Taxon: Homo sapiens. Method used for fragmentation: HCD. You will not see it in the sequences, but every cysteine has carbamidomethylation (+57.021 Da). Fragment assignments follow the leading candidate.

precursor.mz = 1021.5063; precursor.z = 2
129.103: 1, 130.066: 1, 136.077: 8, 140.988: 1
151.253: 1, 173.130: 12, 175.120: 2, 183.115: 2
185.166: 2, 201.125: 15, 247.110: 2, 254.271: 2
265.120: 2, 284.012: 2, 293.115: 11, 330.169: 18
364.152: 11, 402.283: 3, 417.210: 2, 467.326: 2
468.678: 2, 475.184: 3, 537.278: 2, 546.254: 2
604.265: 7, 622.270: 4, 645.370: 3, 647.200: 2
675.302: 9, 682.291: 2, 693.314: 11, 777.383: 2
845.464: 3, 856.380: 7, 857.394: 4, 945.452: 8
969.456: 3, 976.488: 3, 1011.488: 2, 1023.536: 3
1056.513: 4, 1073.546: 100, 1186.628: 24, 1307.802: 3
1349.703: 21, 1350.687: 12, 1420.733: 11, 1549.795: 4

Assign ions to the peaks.
y(1)-H2O 129.103; imm. Y 136.077; a(2) 173.130; b(2)-H2O 183.115; b(2) 201.125; int EY-CO 265.120; int EY 293.115; b(3) 330.169; int YEA 364.152; y(3) 402.283; y(9)++ 537.278; b(5)-H2O 604.265; b(5) 622.270; y(5) 645.370; b(6)-H2O 675.302; b(6) 693.314; y(7) 845.464; b(7) 856.380; b(8) 969.456; y(8) 976.488; y(9)-NH3 1056.513; y(9) 1073.546; y(10) 1186.628; y(11) 1349.703; y(12) 1420.733; y(13) 1549.795

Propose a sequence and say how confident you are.
SLEYEAYLPMAENEVRK, probability 0.99

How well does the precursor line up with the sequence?
The theoretical value, m/z 1021.4986, yields a relative error of +7.5 ppm.

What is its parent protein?
Molybdopterin synthase catalytic subunit (MOCS2, O96007), residues 89 to 105.